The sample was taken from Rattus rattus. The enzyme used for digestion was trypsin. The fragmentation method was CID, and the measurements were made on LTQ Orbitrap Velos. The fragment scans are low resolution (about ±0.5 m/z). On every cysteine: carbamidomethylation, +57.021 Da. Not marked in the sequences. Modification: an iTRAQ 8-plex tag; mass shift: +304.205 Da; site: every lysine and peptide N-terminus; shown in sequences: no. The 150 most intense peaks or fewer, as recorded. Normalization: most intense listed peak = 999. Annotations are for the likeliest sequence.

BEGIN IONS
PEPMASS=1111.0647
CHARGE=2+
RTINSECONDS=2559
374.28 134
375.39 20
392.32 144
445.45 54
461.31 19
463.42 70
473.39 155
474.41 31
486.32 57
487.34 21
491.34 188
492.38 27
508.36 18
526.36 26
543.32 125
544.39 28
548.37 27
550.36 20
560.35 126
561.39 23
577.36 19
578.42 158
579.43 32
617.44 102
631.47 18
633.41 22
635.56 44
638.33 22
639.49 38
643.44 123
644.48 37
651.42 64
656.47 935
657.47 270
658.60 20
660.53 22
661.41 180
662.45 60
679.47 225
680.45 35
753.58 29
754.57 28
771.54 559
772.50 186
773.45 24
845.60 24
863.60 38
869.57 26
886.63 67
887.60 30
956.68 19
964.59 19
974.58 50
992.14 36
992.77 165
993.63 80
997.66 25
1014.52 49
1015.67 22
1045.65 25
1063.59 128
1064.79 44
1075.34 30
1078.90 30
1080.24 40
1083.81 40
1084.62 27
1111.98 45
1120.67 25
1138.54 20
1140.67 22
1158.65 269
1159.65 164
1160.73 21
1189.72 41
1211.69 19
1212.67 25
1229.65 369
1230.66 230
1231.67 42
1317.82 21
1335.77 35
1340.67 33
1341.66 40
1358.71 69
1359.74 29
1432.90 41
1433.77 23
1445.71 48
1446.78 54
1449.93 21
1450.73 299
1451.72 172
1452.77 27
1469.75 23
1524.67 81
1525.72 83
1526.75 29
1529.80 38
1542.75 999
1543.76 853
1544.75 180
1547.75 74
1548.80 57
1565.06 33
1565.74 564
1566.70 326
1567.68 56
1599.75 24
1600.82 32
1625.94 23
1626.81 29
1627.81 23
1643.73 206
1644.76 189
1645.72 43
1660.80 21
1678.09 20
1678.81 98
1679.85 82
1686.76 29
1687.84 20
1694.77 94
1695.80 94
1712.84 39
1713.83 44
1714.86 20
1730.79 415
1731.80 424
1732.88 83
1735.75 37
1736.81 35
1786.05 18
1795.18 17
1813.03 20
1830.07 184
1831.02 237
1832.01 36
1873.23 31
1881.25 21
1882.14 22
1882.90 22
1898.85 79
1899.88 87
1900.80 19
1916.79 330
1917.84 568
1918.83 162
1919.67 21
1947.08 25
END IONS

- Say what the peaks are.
  392.32 is b1, 463.42 is a2, 473.39 is b2-H2O, 474.41 is b2-H2O 13C, 486.32 is y4, 487.34 is y4 13C, 491.34 is b2, 492.38 is b2 13C, 526.36 is y5-NH3, 543.32 is y5, 544.39 is y5 13C, 550.36 is a3, 560.35 is b3-H2O, 578.42 is b3, 579.43 is b3 13C, 639.49 is y6-NH3, 651.42 is a4, 656.47 is y6, 657.47 is y6 13C, 661.41 is b4-H2O, 679.47 is b4, 680.45 is b4 13C, 771.54 is y7, 772.50 is y7 13C, 863.60 is b6, 869.57 is y8-NH3, 886.63 is y8, 887.60 is y8 13C, 964.59 is a7, 974.58 is b7-H2O, 1014.52 is y9, 1015.67 is y9 13C, 1045.65 is b8-H2O, 1063.59 is b8, 1064.79 is b8 13C, 1120.67 is b9, 1140.67 is y11-H2O, 1158.65 is y11, 1159.65 is y11 13C, 1189.72 is b10-H2O, 1211.69 is y12-H2O, 1212.67 is y12-NH3, 1229.65 is y12, 1230.66 is y12 13C, 1335.77 is b11, 1340.67 is y13-H2O, 1341.66 is y13-NH3, 1358.71 is y13, 1359.74 is y13 13C, 1445.71 is y14, 1446.78 is y14 13C, 1450.73 is b12, 1451.72 is b12 13C, 1524.67 is y15-H2O, 1525.72 is y15-NH3, 1526.75 is y15-NH3 13C, 1542.75 is y15, 1543.76 is y15 13C, 1547.75 is b13-H2O, 1565.74 is b13, 1566.70 is b13 13C, 1626.81 is y16-NH3, 1627.81 is y16-NH3 13C, 1643.73 is y16, 1644.76 is y16 13C, 1660.80 is b14-H2O, 1678.81 is b14, 1679.85 is b14 13C, 1712.84 is y17-H2O, 1730.79 is y17, 1731.80 is y17 13C, 1830.07 is y18, 1831.02 is y18 13C

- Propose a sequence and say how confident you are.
  SVSTPSEAGSQDDLGPLTR
Probability correct: 99%

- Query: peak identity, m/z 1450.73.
  The annotation at m/z 1450.73 is b12, which stands for the first 12 residues (SVSTPSEAGSQD), charge 1+.